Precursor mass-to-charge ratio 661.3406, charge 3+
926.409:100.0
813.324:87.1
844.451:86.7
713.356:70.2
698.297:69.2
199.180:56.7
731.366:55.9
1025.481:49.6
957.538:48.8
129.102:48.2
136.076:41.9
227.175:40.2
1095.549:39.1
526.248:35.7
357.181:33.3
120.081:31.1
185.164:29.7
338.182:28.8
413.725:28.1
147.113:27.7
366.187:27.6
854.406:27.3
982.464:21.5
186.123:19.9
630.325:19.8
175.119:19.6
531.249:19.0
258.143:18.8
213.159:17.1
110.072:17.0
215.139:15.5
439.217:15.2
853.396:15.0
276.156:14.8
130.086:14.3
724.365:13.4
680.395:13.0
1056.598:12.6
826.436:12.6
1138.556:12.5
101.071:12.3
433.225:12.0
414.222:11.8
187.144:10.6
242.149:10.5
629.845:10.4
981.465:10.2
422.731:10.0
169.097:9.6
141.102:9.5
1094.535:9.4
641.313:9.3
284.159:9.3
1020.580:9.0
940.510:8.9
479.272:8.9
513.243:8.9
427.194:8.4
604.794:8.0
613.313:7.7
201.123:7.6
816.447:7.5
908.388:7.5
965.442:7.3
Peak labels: 129.10 -> y1-H2O | 130.09 -> y1-NH3 | 136.08 -> imm Y | 147.11 -> y1 | 185.16 -> LV-CO internal | 187.14 -> TL-CO internal | 199.18 -> LL-CO internal | 201.12 -> VT internal | 213.16 -> LV internal | 215.14 -> TL internal | 227.18 -> LL internal | 258.14 -> y2-H2O | 276.16 -> y2 | 357.18 -> b7-H2O²⁺ | 366.19 -> b7²⁺ | 413.73 -> b8-H2O²⁺ | 414.22 -> b8-NH3²⁺ | 422.73 -> b8²⁺ | 427.19 -> b4-NH3 | 439.22 -> y3 | 479.27 -> b9²⁺ | 513.24 -> y9²⁺ | 526.25 -> y4 | 531.25 -> b5 | 630.33 -> b6 | 698.30 -> y6 | 713.36 -> b7-H2O | 731.37 -> b7 | 813.32 -> y7 | 826.44 -> b8-H2O | 844.45 -> b8 | 908.39 -> y8-H2O | 926.41 -> y8 | 940.51 -> b9-NH3 | 957.54 -> b9 | 1025.48 -> y9 | 1056.60 -> b10 | 1138.56 -> y10
Likeliest peptide: K[+57.0215]SGNSVTLLVLDGDSYEK (confidence 0.50) / [+57.0215]-KSGNSVTLLVLDGDSYEK (confidence 0.35)
Too few site-determining ions to place the modification firmly.
Species: Mus musculus
Measured neutral mass: 1981.000 Da

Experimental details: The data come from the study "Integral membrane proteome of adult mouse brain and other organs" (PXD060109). The sample was taken from Mus musculus. Recorded for this sample: genotype: wild type; material: kidney; extract: integral membrane fraction (carbonate-extracted); time: adult. Proteolysis was carried out with trypsin.